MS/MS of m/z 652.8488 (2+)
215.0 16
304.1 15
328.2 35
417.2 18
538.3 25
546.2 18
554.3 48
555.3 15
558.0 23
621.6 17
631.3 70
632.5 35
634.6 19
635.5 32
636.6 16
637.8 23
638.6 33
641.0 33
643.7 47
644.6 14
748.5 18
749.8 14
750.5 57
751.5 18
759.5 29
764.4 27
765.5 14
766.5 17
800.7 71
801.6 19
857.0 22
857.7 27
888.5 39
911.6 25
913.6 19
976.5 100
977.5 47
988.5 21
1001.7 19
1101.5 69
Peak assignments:
- 631.3: y6
- 759.5: y7 +Q
- 888.5: y8 +E
- 1001.7: y9 +I
- 558.0: y10^2 +I
- 304.1: b2 +(carb)-FI
- 417.2: b3 +I
- 546.2: b4 +E
- 988.5: b8
- 1101.5: b9 +I
- 643.7: parent-H2O^2
- 632.5: y6 13C
Peptide candidates:
- (carb)-FIIEQGQEIGK (confidence 85%)
Calculated monoisotopic mass: 1303.6772 Da | Cleavages seen: 7 of 10 | Taxon: Bacillus subtilis | Residues whose order the peaks leave open: G6-E8, G10-K11

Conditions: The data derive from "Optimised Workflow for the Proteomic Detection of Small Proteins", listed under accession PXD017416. Material from Bacillus subtilis subsp. subtilis str. 168 was analysed. Cleavage enzyme: trypsin. Peptides were fragmented with CID. Expect fragment mass errors of up to 0.5 m/z.